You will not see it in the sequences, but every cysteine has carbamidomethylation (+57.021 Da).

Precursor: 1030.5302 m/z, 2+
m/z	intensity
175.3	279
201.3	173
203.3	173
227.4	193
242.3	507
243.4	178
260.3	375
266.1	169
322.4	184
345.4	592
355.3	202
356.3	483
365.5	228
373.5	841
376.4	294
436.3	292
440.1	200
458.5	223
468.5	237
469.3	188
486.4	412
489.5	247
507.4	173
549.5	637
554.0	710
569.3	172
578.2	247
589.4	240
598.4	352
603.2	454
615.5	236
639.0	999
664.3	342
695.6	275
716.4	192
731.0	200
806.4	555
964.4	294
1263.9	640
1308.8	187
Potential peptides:
* TTGIIETQFSFK(carb)DLNFR (confidence 85%)
PTMs: carbamylation on K12
Molecular formula: C93H142N24O29
Theoretical neutral mass: 2059.0375 Da
Error: +4.1 ppm
Backbone bonds with an ion: 11 of 16
Order not fixed by the main ion series: Q8-K12
Fragment matches:
  175.3 y1
  322.4 y2
  436.3 y3
  549.5 y4
  664.3 y5
  203.3 b2
  260.3 b3
  373.5 b4
  486.4 b5
  615.5 b6
  716.4 b7
  242.3 b3-H2O
  355.3 b4-H2O
  468.5 b5-H2O
  458.5 a5

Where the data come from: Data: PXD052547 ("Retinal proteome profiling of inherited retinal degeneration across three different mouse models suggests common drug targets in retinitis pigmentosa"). Source species: Mus musculus. The sample: material: retina; genotype: RhoP23H/WT heterozygous; health: retinitis pigmentosa model (autosomal dominant). For digestion, trypsin was used. Data were collected with HCD fragmentation on Orbitrap Fusion Lumos. MS2 resolution: low (0.5 m/z tolerance).